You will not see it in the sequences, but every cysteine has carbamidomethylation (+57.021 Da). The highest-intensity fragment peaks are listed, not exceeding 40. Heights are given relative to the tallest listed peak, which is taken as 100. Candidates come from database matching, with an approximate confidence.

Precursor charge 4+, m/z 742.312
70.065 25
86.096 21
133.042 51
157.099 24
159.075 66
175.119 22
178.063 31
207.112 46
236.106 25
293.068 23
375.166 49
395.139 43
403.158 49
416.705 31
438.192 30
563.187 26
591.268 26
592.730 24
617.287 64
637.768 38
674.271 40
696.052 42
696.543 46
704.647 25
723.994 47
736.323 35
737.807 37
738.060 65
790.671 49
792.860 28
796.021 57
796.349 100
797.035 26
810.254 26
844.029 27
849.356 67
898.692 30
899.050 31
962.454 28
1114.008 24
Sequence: ADSFCCGGGGGGLWLDHEEESKPSEER
Confidence: fairly confident
Other candidates: none close
Calculated mass: 2965.2243 Da
Cleavages seen: 8 of 26
Observed mass: 2965.219 Da
Order not fixed by the main ion series: A1-F4, C6-G8, G9-W14, D16-E20, S21-K22, P23-E26
Assigned peaks:
y22+++ M+1	796.349
y23+++	849.356
a2	159.075
prec-NH3++++	738.060
y5	617.287
y22+++	796.021
imm(C(cam))	133.042
b4-H2O	403.158
int(SFC)	395.139
prec-H2O++++	737.807
y12++	736.323
y7++	416.705
y16-NH3++	962.454
y13++	792.860
b5-H2O	563.187
y19+++	704.647
imm(P)	70.065
y1	175.119
imm(L/I)	86.096

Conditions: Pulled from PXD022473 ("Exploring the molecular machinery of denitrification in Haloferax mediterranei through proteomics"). Source species: Haloferax mediterranei ATCC 33500. Conditions of this sample: strain: R-4 (ATCC 33500); material: membrane fraction (detergent micelles); genotype: wild type; treatment: anaerobic with 50 mM nitrate (denitrifying); time: 6 days anaerobic incubation; medium: 20% salt water with 0.5% yeast extract; extract: Triton X-100 solubilised membrane proteins; method: reversed-phase peptide LC, positive ESI QTOF, Auto MS/MS. The protein sample was treated with trypsin for digestion. Fragment ions were generated by CID.